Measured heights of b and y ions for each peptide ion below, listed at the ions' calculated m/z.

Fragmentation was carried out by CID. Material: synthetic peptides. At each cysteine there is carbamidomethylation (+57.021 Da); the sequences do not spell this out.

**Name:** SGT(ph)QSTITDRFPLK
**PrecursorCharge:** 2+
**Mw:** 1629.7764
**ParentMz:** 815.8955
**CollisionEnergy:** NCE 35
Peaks
* 660.419 -> 100 "y5";
* 653.362 -> 52 "y11++";
* 876.494 -> 18 "y7";
* 775.446 -> 15 "y6";
* 742.843 -> 13 "b13++";
* 642.213 -> 12 "b6";
* 1177.658 -> 12 "y10";
* 357.250 -> 11 "y3";
* 686.301 -> 10 "b12++";
* 1274.541 -> 10 "b11";
* 971.372 -> 8 "b9";
* 438.751 -> 6 "y7++";
* 637.774 -> 6 "b11++";
* 772.379 -> 6 "y13++";
* 1090.625 -> 6 "y9";
* 743.869 -> 5 "y12++";
* 454.133 -> 4 "b4";
* 504.318 -> 4 "y4";
* 989.578 -> 4 "y8";
* 1484.678 -> 4 "b13";
* 495.293 -> 3 "y8++";
* 541.165 -> 3 "b5";
* 564.240 -> 3 "b10++";
* 589.332 -> 3 "y10++";
* 755.297 -> 3 "b7";
* 1127.473 -> 3 "b10";
* 326.075 -> 2 "b3";
* 545.816 -> 2 "y9++";
* 856.345 -> 2 "b8";
* 1305.716 -> 1 "y11"

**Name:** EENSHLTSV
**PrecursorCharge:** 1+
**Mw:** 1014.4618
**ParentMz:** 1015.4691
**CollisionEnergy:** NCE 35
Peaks
* 710.310 -> 100 "b6";
* 811.358 -> 56 "b7";
* 898.390 -> 38 "b8";
* 597.226 -> 28 "b5";
* 556.309 -> 11 "y5";
* 757.384 -> 10 "y7";
* 643.341 -> 7 "y6";
* 886.427 -> 3 "y8";
* 460.167 -> 1 "b4"

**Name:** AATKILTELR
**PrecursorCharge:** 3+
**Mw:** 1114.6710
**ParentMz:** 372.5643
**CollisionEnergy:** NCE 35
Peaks
* 487.306 -> 100 "y8++";
* 518.293 -> 25 "y4";
* 417.246 -> 16 "y3";
* 522.824 -> 16 "y9++";
* 259.650 -> 15 "y4++";
* 143.081 -> 11 "b2";
* 288.203 -> 11 "y2";
* 299.700 -> 5 "b6++";
* 175.119 -> 4 "y1";
* 316.192 -> 4 "y5++";
* 350.224 -> 4 "b7++";
* 436.782 -> 4 "y7++";
* 485.308 -> 2 "b5";
* 598.392 -> 2 "b6"

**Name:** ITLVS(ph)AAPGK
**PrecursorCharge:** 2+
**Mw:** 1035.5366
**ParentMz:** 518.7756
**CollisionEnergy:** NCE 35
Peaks
* 822.412 -> 100 "y8";
* 301.187 -> 83 "y3";
* 462.234 -> 73 "y9++";
* 215.139 -> 67 "b2";
* 411.710 -> 46 "y8++";
* 610.260 -> 36 "y6";
* 709.328 -> 28 "y7";
* 372.224 -> 21 "y4";
* 736.364 -> 17 "b7";
* 427.292 -> 16 "b4";
* 923.460 -> 11 "y9";
* 443.261 -> 8 "y5";
* 328.223 -> 7 "b3";
* 890.438 -> 6 "b9";
* 204.134 -> 5 "y2";
* 355.168 -> 4 "y7++";
* 665.327 -> 4 "b6";
* 833.417 -> 2 "b8";
* 147.113 -> 1 "y1";
* 222.134 -> 1 "y5++";
* 594.290 -> 1 "b5"

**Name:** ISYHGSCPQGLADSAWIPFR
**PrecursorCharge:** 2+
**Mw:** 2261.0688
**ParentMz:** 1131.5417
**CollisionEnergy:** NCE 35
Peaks
* 1457.754 -> 100 "y13";
* 876.473 -> 98 "y7";
* 1843.843 -> 62 "b17";
* 419.240 -> 61 "y3";
* 949.952 -> 59 "y17++";
* 1386.611 -> 58 "b13";
* 1761.838 -> 48 "y16";
* 1062.537 -> 41 "y9";
* 1232.642 -> 34 "y11";
* 805.330 -> 30 "b7";
* 1031.484 -> 30 "y18++";
* 1200.547 -> 27 "b11";
* 1730.759 -> 26 "b16";
* 1617.784 -> 24 "y14";
* 991.500 -> 20 "y8";
* 1030.441 -> 20 "b9";
* 532.324 -> 18 "y4";
* 1704.816 -> 17 "y15";
* 1087.463 -> 16 "b10";
* 1075.000 -> 15 "y19++";
* 718.404 -> 14 "y5";
* 1271.584 -> 14 "b12";
* 789.441 -> 11 "y6";
* 501.246 -> 10 "b4";
* 1544.680 -> 10 "b15";
* 1175.621 -> 9 "y10";
* 645.299 -> 8 "b6";
* 865.883 -> 7 "b16++";
* 772.844 -> 6 "b15++";
* 558.267 -> 5 "b5";
* 1473.643 -> 5 "b14";
* 616.825 -> 4 "y11++";
* 902.383 -> 4 "b8";
* 1360.701 -> 4 "y12";
* 600.777 -> 3 "b11++";
* 729.380 -> 3 "y13++";
* 881.422 -> 3 "y16++";
* 1044.486 -> 2 "b19++";
* 588.314 -> 1 "y10++";
* 693.809 -> 1 "b13++";
* 852.912 -> 1 "y15++";
* 970.952 -> 1 "b18++";
* 1898.897 -> 1 "y17"

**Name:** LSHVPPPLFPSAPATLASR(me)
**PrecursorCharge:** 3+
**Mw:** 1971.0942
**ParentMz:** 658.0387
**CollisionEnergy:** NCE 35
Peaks
* 492.777 -> 100 "y10++";
* 729.425 -> 37 "y7";
* 988.561 -> 36 "b9";
* 622.854 -> 25 "y12++";
* 622.345 -> 22 "b12++";
* 566.311 -> 20 "y11++";
* 494.784 -> 17 "b9++";
* 984.547 -> 17 "y10";
* 841.493 -> 10 "b8";
* 365.216 -> 6 "y7++";
* 543.311 -> 4 "b10++";
* 437.251 -> 3 "b4";
* 586.827 -> 3 "b11++";
* 813.456 -> 3 "b16++";
* 887.495 -> 3 "y9";
* 347.204 -> 2 "y3";
* 400.735 -> 2 "y8++";
* 768.433 -> 2 "y15++";
* 800.462 -> 2 "y8";
* 848.975 -> 2 "b17++";
* 1244.700 -> 2 "y12";
* 460.288 -> 1 "y4";
* 561.336 -> 1 "y5";
* 632.373 -> 1 "y6";
* 706.390 -> 1 "b14++";
* 817.967 -> 1 "y16++";
* 892.491 -> 1 "b18++";
* 1243.683 -> 1 "b12"

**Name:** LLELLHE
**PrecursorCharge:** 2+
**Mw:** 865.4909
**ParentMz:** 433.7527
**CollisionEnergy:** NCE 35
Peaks
* 640.330 -> 100 "y5";
* 227.175 -> 37 "b2";
* 511.287 -> 14 "y4";
* 356.218 -> 9 "b3";
* 398.203 -> 8 "y3";
* 753.414 -> 7 "y6";
* 285.119 -> 5 "y2";
* 719.445 -> 5 "b6";
* 469.302 -> 4 "b4";
* 377.211 -> 2 "y6++";
* 582.386 -> 2 "b5";
* 148.060 -> 1 "y1";
* 320.669 -> 1 "y5++";
* 360.226 -> 1 "b6++"

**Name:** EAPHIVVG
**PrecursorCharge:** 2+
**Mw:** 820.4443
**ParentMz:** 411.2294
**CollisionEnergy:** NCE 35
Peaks
* 621.372 -> 100 "y6";
* 373.713 -> 92 "b7++";
* 647.351 -> 54 "b6";
* 201.087 -> 41 "b2";
* 175.108 -> 21 "y2";
* 311.190 -> 10 "y6++";
* 324.179 -> 9 "b6++";
* 746.420 -> 8 "b7";
* 548.283 -> 3 "b5";
* 274.176 -> 2 "y3";
* 387.260 -> 2 "y4";
* 435.199 -> 1 "b4"